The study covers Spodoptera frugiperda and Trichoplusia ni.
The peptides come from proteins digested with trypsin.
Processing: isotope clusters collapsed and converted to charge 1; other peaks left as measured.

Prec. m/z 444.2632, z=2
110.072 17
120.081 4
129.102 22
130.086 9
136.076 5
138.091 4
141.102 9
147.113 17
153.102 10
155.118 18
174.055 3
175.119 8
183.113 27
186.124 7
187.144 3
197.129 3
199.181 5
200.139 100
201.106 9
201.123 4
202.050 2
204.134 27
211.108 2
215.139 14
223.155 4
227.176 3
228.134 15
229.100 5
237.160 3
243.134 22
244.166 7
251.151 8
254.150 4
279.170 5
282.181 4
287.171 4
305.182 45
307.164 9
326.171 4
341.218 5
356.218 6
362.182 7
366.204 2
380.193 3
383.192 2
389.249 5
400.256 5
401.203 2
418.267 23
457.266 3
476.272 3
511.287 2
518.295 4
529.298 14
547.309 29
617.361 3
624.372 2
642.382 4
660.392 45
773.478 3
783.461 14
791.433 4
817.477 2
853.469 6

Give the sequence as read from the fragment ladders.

The uncharged mass of the precursor at m/z 444.2632 (2+) is 886.512 Da.

Series: y; read from: C-terminus; start: water plus a proton (19.018):
y1 147.113: +128.095 = K
y2 204.134: +57.021 = G
y3 305.182: +101.048 = T
y4 418.267: +113.085 = L/I
y5 547.309: +129.042 = E
y6 660.392: +113.083 = L/I
y7 773.478: +113.086 = L/I
MH+ - last y ion: 114.04 = N

b ions in order from the N-terminus, measured from a proton (1.007):
b2 228.134: +227.127 = a gap consistent with A + R, or L/I + N, or Q + V
b3 341.218: +113.084 = L/I

Matched peptide: NLLELTGK. Calculated mass: 886.512 Da. Telling L from I takes more than these masses.

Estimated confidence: near certain
Marked peaks: a2 at 200.14 | y6 at 660.39 | y3 at 305.18 | y5 at 547.31 | y2 at 204.13 | y4 at 418.27 | y1-H2O at 129.10 | LE internal at 243.13 | y1 at 147.11 | b2 at 228.13 | LT internal at 215.14 | y5-H2O at 529.30 | y1-NH3 at 130.09 | y2-H2O at 186.12 | LLE internal at 356.22 | LL-CO internal at 199.18 | y4-H2O at 400.26 | b3 at 341.22 | y3-H2O at 287.17 | y4-NH3++ at 201.12 | y6-H2O at 642.38 | LELT internal at 457.27 | LT-CO internal at 187.14 | LT-H2O internal at 197.13 | y7 at 773.48 | LL internal at 227.18 | ELTG internal at 401.20 | b2-NH3 at 211.11